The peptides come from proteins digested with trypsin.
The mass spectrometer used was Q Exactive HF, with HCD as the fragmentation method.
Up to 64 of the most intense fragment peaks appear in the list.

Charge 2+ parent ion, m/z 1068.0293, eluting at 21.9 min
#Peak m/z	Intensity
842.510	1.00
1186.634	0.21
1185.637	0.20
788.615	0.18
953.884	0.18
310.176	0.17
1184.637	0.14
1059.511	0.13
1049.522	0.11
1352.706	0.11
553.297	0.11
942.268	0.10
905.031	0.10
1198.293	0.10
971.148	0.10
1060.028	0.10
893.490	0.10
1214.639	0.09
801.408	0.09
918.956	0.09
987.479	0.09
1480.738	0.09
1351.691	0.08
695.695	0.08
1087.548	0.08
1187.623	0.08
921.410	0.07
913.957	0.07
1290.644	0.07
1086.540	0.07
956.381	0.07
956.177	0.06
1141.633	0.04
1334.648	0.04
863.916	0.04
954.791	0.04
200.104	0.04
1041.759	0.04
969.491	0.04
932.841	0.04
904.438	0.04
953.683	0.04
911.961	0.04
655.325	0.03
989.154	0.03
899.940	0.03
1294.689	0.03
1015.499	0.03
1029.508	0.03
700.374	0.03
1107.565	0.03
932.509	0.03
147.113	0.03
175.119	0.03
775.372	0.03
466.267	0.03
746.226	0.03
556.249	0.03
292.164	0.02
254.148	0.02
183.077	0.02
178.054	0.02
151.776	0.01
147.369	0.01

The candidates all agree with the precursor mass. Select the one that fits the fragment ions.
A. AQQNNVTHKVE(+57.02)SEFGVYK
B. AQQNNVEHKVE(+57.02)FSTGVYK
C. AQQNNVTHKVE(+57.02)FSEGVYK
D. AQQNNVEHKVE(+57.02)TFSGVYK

Answer: D
Matched b and y fragment ions: 9 for A, 17 for B, 9 for C and 19 for D.

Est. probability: 0.90
Explained peaks: 147.11 [y1], 310.18 [y2], 466.27 [y4], 553.30 [y5], 700.37 [y6], 801.41 [y7], 987.48 [y8], 1086.54 [y9], 1214.64 [y10], 1351.69 [y11], 1480.74 [y12], 904.44 [y15(2+)], 200.10 [b2], 556.25 [b5], 655.33 [b6], 921.41 [b8], 1049.52 [b9], 1334.65 [b11], 863.92 [b15(2+)], 292.16 [y2-H2O], 183.08 [b2-NH3], 1059.51 [parent-NH3(2+)], 1087.55 [y9 isotope], 1352.71 [y11 isotope]